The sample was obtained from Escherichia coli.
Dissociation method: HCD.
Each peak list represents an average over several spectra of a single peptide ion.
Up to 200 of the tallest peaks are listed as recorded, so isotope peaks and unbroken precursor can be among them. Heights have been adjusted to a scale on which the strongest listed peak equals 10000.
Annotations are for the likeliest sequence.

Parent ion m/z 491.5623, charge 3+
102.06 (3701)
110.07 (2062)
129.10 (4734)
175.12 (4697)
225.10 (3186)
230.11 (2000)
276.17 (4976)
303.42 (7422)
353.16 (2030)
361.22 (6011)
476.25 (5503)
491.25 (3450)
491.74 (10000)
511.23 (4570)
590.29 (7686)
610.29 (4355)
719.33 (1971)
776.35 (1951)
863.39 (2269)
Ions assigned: 175.12 y1 +R, 361.22 y3 +SV, 476.25 y4 +N[+0.9840], 590.29 y5 +N, 719.33 y6 +E, 776.35 y7 +G, 863.39 y8 +S, 225.10 b2 +SH, 353.16 b3 +Q, 511.23 b5 +TG, 610.29 b6 +V, 230.11 y4-NH3^2+, 102.06 imm. E, 110.07 imm. H
Peptide call: SHQTGVSGENN[+0.9840]SVR
How sure: 98%
Also possible: none
Molecular formula: C57H93N21O25 | Intensity explained: 63% | Residues the ladder does not order: S1-H2, T4-G5, S12-V13